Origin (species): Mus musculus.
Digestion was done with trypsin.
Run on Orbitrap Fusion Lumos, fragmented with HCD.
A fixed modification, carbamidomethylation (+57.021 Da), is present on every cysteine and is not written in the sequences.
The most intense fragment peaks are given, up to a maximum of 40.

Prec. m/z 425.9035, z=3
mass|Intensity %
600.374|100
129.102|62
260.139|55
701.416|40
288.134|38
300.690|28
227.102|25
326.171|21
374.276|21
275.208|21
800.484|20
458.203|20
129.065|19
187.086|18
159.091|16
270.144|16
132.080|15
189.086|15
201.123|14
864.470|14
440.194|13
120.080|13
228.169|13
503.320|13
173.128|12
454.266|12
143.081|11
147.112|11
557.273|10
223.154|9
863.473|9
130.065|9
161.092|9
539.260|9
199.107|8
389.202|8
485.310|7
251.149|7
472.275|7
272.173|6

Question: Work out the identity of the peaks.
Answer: y1-H2O 129.102, y1 147.112, imm(W) 159.091, int ST-CO 161.092, int TV-CO 173.128, int ST 189.086, int TP 199.107, int TV 201.123, int PE 227.102, int VK 228.169, a2 260.139, y2 275.208, b2 288.134, y5++ 300.690, int PEV 326.171, y3 374.276, int STVT 389.202, int PEVK 454.266, b4-H2O 458.203, y4-H2O 485.310, y4 503.320, b5-H2O 557.273, y5 600.374, y6 701.416, y7 800.484

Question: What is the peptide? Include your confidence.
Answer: TWSTVTPEVKK
How sure: near certain

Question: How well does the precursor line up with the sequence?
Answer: Since the calculated m/z is 425.9030, the error works out to +1.3 ppm.